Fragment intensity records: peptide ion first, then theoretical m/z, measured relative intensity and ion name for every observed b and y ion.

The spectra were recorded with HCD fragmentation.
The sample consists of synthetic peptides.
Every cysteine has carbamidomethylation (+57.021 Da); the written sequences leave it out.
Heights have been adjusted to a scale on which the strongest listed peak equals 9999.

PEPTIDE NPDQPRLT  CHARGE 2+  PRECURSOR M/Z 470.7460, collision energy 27
120.066 = 900 (y1) | 212.103 = 1400 (b2) | 327.130 = 1200 (b3) | 413.725 = 9999 (y7++) | 486.303 = 9398 (y4) | 614.362 = 7499 (y5) |
729.389 = 3701 (y6) | 826.442 = 1100 (y7)

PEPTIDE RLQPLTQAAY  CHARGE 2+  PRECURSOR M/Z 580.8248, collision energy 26
182.081 = 4699 (y1) | 253.118 = 3501 (y2) | 270.192 = 200 (b2) | 304.698 = 600 (b5++) | 324.155 = 400 (y3) | 355.221 = 900 (b6++) |
398.251 = 3601 (b3) | 419.251 = 2400 (b7++) | 452.214 = 400 (y4) | 454.769 = 9999 (b8++) | 490.288 = 2800 (b9++) | 553.262 = 300 (y5) |
608.388 = 2099 (b5) | 666.346 = 900 (y6) | 709.436 = 1600 (b6) | 763.398 = 1400 (y7) | 837.494 = 4199 (b7) | 908.531 = 6699 (b8) |
979.568 = 4299 (b9)

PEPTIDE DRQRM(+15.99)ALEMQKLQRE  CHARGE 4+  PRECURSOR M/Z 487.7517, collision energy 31
148.060 = 1250 (y1) | 273.156 = 833 (y4++) | 304.162 = 417 (y2) | 337.203 = 1666 (y5++) | 432.220 = 6664 (y3) | 444.229 = 833 (b7++) |
466.753 = 833 (y7++) | 506.262 = 1250 (b12+++) | 508.751 = 7084 (b8++) | 531.274 = 833 (y8++) | 545.304 = 9999 (y4) | 574.271 = 5834 (b9++) |
623.335 = 417 (y10++) | 638.300 = 5414 (b10++) | 673.399 = 4167 (y5) | 702.348 = 1666 (b11++) | 801.458 = 417 (y6)

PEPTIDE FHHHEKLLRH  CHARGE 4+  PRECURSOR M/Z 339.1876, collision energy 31
156.077 = 9398 (y1) | 269.677 = 1000 (y4++) | 285.135 = 5600 (b2) | 311.519 = 4799 (y7+++) | 312.178 = 4799 (y2) | 333.724 = 1400 (y5++) |
357.205 = 8300 (y8+++) | 398.245 = 4799 (y6++) | 402.892 = 5200 (y9+++) | 422.194 = 2500 (b3) | 425.262 = 9999 (y3) | 466.775 = 8700 (y7++) |
535.304 = 4599 (y8++) | 538.346 = 9398 (y4) | 666.441 = 3300 (y5) | 795.484 = 4199 (y6) | 932.542 = 800 (y7)

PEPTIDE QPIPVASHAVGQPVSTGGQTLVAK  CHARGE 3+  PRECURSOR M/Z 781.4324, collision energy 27
147.113 = 600 (y1) | 218.150 = 1500 (y2) | 226.119 = 600 (b2) | 317.218 = 900 (y3) | 339.203 = 3000 (b3) | 415.730 = 100 (b8++) |
430.302 = 400 (y4) | 437.753 = 400 (y9++) | 451.248 = 300 (b9++) | 481.269 = 500 (y10++) | 500.782 = 200 (b10++) | 529.293 = 1700 (b11++) |
531.350 = 400 (y5) | 579.330 = 9999 (y12++) | 593.322 = 800 (b12++) | 643.359 = 200 (y13++) | 659.409 = 200 (y6) | 691.383 = 100 (b14++) |
716.430 = 1100 (y7) | 721.404 = 200 (y15++) | 756.923 = 200 (y16++) | 773.452 = 3601 (y8) | 825.452 = 200 (y17++) | 830.452 = 200 (b8) |
842.444 = 100 (b18++) | 868.968 = 400 (y18++) | 874.499 = 2800 (y9) | 901.489 = 100 (b9) | 904.487 = 900 (y19++) | 954.021 = 200 (y20++) |
961.531 = 9901 (y10) | 1002.547 = 3899 (y21++) | 1057.579 = 500 (b11) | 1059.089 = 500 (y22++) | 1060.600 = 1400 (y11) | 1157.652 = 7900 (y12) |
1185.637 = 400 (b12) | 1285.711 = 200 (y13) | 1342.733 = 1200 (y14) | 1441.801 = 300 (y15)

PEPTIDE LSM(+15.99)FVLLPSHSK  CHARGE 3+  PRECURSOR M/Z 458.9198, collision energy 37
147.113 = 300 (y1) | 201.123 = 1000 (b2) | 234.145 = 1400 (y2) | 278.148 = 1999 (y5++) | 348.159 = 1800 (b3) | 371.204 = 3100 (y3) |
458.236 = 2800 (y4) | 495.227 = 1899 (b4) | 555.289 = 9999 (y5) | 594.296 = 1800 (b5) | 668.373 = 1300 (y6) | 707.380 = 200 (b6) |
781.457 = 700 (y7) | 880.525 = 300 (y8) | 1027.594 = 200 (y9)

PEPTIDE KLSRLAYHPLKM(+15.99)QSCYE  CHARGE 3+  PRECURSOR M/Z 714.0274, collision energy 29
148.060 = 2700 (y1) | 242.186 = 200 (b2) | 311.124 = 6098 (y2) | 416.756 = 300 (b7++) | 471.154 = 900 (y3) | 485.285 = 9999 (b8++) |
533.811 = 1000 (b9++) | 558.186 = 200 (y4) | 586.260 = 3701 (y9++) | 590.353 = 1800 (b10++) | 654.401 = 1200 (b11++) | 654.789 = 300 (y10++) |
669.441 = 500 (b6) | 727.919 = 400 (b12++) | 791.948 = 900 (b13++) | 832.504 = 2600 (b7) | 835.464 = 1000 (b14++) | 915.479 = 1800 (b15++) |
949.948 = 400 (y15++) | 961.375 = 500 (y7) | 969.563 = 6498 (b8) | 997.011 = 500 (b16++) | 1006.490 = 400 (y16++) | 1074.459 = 200 (y8) |
1171.512 = 1500 (y9) | 1179.700 = 300 (b10)

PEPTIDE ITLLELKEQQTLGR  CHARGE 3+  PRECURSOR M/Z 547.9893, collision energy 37
175.119 = 1100 (y1) | 215.139 = 9999 (b2) | 232.140 = 2099 (y2) | 328.223 = 1400 (b3) | 345.224 = 1500 (y3) | 441.307 = 200 (b4) |
446.272 = 2700 (y4) | 480.267 = 5000 (y8++) | 536.809 = 3899 (y9++) | 570.350 = 200 (b5) | 574.331 = 2400 (y5) | 601.330 = 1999 (y10++) |
649.372 = 500 (b11++) | 657.872 = 3501 (y11++) | 702.389 = 4499 (y6) | 705.914 = 300 (b12++) | 714.414 = 1300 (y12++) | 764.938 = 1100 (y13++) |
831.432 = 8500 (y7) | 959.527 = 4599 (y8) | 1072.611 = 2400 (y9) | 1201.654 = 1800 (y10) | 1314.738 = 600 (y11)

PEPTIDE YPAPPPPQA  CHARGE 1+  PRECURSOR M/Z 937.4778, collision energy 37
218.114 = 500 (y2) | 261.123 = 1100 (b2) | 315.166 = 3999 (y3) | 332.160 = 300 (b3) | 412.219 = 9999 (y4) | 429.213 = 700 (b4) |
509.272 = 5000 (y5) | 526.266 = 300 (b5) | 606.325 = 3000 (y6)

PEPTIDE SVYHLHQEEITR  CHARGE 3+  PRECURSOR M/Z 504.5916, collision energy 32
175.119 = 1100 (y1) | 187.108 = 2400 (b2) | 276.167 = 1300 (y2) | 350.171 = 100 (b3) | 369.190 = 300 (b6++) | 388.201 = 1500 (y6++) |
389.251 = 1700 (y3) | 433.219 = 700 (b7++) | 456.730 = 2400 (y7++) | 487.230 = 800 (b4) | 497.741 = 500 (b8++) | 513.272 = 2300 (y8++) |
518.293 = 2700 (y4) | 562.262 = 400 (b9++) | 581.802 = 5400 (y9++) | 600.314 = 800 (b5) | 647.336 = 3501 (y5) | 663.333 = 9999 (y10++) |
712.868 = 500 (y11++) | 737.373 = 800 (b6) | 775.394 = 3899 (y6) | 912.453 = 5698 (y7) | 1025.537 = 3798 (y8) | 1123.517 = 100 (b9)

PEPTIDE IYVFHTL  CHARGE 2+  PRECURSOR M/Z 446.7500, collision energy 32
132.102 = 204 (y1) | 233.150 = 918 (y2) | 277.155 = 4082 (b2) | 370.208 = 9999 (y3) | 517.277 = 3979 (y4) | 616.345 = 6122 (y5) |
761.398 = 3366 (b6) | 779.409 = 4694 (y6)

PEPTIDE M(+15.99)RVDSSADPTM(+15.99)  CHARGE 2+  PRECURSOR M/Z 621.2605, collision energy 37
166.053 = 9608 (y1) | 267.101 = 5883 (y2) | 304.144 = 196 (b2) | 364.154 = 8432 (y3) | 403.212 = 196 (b3) | 479.181 = 588 (y4) |
518.239 = 1568 (b4) | 605.271 = 588 (b5) | 692.303 = 1177 (b6) | 763.340 = 1765 (b7) | 878.367 = 9999 (b8) | 1076.468 = 588 (b10)

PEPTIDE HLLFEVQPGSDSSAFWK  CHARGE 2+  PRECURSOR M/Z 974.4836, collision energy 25
147.113 = 1200 (y1) | 251.150 = 6098 (b2) | 333.192 = 1200 (y2) | 364.234 = 2400 (b3) | 480.261 = 700 (y3) | 511.303 = 1400 (b4) |
640.345 = 2500 (b5) | 725.362 = 1200 (y6) | 739.414 = 4099 (b6) | 792.870 = 500 (y14++) | 867.472 = 7299 (b7) | 905.954 = 300 (y16++) |
984.442 = 400 (y9) | 1081.495 = 9999 (y10) | 1209.553 = 2199 (y11) | 1223.605 = 600 (b11) | 1308.622 = 2300 (y12) | 1437.664 = 1400 (y13) |
1468.707 = 500 (b14) | 1584.733 = 2600 (y14) | 1615.775 = 1100 (b15) | 1697.817 = 3601 (y15) | 1801.854 = 400 (b16) | 1810.901 = 300 (y16)